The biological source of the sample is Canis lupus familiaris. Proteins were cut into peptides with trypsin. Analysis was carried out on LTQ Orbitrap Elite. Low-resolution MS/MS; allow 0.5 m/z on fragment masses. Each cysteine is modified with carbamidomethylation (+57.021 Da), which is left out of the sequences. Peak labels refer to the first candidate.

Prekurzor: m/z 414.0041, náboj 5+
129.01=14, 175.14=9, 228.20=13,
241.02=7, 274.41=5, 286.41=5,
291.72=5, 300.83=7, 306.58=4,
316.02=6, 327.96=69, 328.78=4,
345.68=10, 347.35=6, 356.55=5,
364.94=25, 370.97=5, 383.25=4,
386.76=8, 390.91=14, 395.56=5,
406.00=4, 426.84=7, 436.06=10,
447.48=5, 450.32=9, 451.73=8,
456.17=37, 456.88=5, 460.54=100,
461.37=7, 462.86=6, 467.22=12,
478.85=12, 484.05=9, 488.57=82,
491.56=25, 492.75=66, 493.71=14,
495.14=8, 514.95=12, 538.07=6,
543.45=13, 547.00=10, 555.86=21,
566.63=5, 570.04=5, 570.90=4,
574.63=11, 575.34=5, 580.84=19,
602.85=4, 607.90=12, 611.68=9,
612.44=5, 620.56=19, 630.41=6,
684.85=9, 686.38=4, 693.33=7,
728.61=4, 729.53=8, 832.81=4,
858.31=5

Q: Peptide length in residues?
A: The peptide has 17 residues.

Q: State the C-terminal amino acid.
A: R, that is, arginine.

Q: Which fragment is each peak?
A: y8+++ at 327.96, y8++ at 491.56, y9++ at 555.86, y14+++ at 580.84, b11++ or y10++ at 620.56, b9++ or y4 at 543.45, b2 at 228.20, b8++ at 478.85, y5++ at 345.68, y11++ at 684.85, y1 at 175.14, y3 at 383.25

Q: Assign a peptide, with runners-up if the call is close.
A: VKVKDQEEEGPHFCAHR [99%]

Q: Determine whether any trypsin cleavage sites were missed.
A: n = 2; after K2 and K4.

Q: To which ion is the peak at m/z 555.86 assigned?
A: The ion y9++ accounts for m/z 555.86: the last 9 residues (EGPHFCAHR), charge 2+.

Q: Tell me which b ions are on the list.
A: b2 and b8.